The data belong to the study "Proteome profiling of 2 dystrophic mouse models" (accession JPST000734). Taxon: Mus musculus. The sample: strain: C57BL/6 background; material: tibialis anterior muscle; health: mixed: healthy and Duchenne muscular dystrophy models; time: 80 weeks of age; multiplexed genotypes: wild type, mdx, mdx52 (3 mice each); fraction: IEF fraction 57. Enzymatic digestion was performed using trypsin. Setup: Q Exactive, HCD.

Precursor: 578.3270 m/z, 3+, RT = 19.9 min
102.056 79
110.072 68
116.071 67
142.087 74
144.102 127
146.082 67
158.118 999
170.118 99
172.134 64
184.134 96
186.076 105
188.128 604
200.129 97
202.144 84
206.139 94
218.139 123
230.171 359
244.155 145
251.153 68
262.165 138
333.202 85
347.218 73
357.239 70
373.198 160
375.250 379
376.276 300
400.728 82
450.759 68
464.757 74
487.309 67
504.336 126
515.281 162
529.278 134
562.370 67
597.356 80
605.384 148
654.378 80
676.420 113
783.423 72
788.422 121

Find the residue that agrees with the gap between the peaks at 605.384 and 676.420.
The two peaks differ by 71.036; this matches alanine (A), residue mass 71.037.

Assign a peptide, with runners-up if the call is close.
[TMT6plex]-DRLGEQEATQK[TMT6plex] - 99%

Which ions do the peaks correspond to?
376.276 is y1, 504.336 is y2, 605.384 is y3, 676.420 is y4, 251.153 is b2++, 400.728 is b5++, 464.757 is b6++, 529.278 is b7++, 487.309 is y2-NH3, 244.155 is y2-NH3++, 597.356 is b3-NH3, 654.378 is b4-NH3, 783.423 is b5-NH3, 102.056 is imm(E), 230.171 is intact tag

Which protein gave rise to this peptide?
AHNAK nucleoprotein 2 (Ahnak2, A0A7N9VR94), residues 2936 to 2946.

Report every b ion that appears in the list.
b2, b5, b6 and b7.